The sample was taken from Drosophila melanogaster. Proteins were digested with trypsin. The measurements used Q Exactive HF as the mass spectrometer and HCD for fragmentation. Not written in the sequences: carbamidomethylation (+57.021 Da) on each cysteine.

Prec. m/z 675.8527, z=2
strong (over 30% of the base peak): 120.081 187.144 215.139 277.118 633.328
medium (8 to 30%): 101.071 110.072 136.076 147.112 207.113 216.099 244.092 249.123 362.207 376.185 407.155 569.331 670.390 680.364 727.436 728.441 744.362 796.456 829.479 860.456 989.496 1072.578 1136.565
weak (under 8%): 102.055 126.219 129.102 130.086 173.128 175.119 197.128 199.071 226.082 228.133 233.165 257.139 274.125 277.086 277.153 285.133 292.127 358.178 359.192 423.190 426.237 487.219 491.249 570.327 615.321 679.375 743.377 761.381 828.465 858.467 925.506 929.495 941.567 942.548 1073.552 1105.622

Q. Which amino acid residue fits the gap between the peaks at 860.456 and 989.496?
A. Here the gap is 129.040, a match for glutamate (E) with its residue mass of 129.043.

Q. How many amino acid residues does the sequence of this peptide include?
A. It contains 11 residues.

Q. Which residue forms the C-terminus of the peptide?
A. Lysine (K)

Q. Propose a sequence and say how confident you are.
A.
- TLFEVQPLM[+15.9949]EK (prob. 99%)

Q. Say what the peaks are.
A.
Q immonium: 101.07
E immonium: 102.06
F immonium: 120.08
y(1)-H2O: 129.10
y(1)-NH3: 130.09
y(1): 147.11
a(2): 187.14
b(2)-H2O: 197.13
b(2): 215.14
VQ internal: 228.13
FE-CO internal: 249.12
M[+15.9949]E internal: 277.09
FE internal: 277.12
PLM[+15.9949] internal: 358.18
y(3)-CH4SO: 359.19
b(3): 362.21
FEV internal: 376.19
y(3): 423.19
PLM[+15.9949]E internal: 487.22
b(4): 491.25
y(5)-CH4SO: 569.33
y(5)-H2O: 615.32
y(5): 633.33
y(6)-H2O: 743.38
y(6)-NH3: 744.36
y(6): 761.38
y(7)-CH4SO: 796.46
y(7): 860.46
y(8): 989.50
y(9): 1136.57

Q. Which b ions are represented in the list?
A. b2, b3 and b4.

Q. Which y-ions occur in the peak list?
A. y1, y3, y5, y6, y7, y8 and y9.